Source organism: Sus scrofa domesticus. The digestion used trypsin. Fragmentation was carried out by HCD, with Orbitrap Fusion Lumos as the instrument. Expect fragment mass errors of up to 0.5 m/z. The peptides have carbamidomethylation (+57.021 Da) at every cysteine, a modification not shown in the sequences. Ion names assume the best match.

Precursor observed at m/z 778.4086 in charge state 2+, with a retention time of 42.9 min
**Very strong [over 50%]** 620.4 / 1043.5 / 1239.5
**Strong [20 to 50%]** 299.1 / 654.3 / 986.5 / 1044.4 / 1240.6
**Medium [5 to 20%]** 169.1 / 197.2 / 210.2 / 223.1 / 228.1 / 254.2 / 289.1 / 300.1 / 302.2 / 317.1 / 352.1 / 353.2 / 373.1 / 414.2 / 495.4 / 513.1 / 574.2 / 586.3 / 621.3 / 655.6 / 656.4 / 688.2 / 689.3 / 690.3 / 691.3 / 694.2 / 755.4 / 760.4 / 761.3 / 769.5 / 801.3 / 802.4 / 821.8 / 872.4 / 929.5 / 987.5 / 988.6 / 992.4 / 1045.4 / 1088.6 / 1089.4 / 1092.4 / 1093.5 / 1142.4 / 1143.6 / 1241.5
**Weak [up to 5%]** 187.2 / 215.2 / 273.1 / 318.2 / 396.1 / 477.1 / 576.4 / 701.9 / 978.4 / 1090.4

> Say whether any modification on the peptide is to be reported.
Yes - a heavy SILAC label on R17.

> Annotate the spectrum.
{"373.1": "y3+ +STR(+10.01)", "654.3": "y6+ +PAI", "801.3": "y7+ +F", "872.4": "y8+ +A", "929.5": "y9+ +G", "986.5": "y10+ +G", "1043.5": "y11+ +G", "1142.4": "y12+ +V", "1239.5": "y13+ +P", "620.4": "y13++", "317.1": "b4+", "414.2": "b5+ +P", "513.1": "b6+ +V", "755.4": "b10+", "228.1": "b3-H2O+", "299.1": "b4-H2O+", "396.1": "b5-H2O+", "289.1": "a4+", "769.5": "precursor-H2O++", "802.4": "y7+ M+1", "987.5": "y10+ M+1", "1044.4": "y11+ M+1", "1240.6": "y13+ M+1"}

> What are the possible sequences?
- GSTAPVGGGAFPAISTR(+10.01) (99%)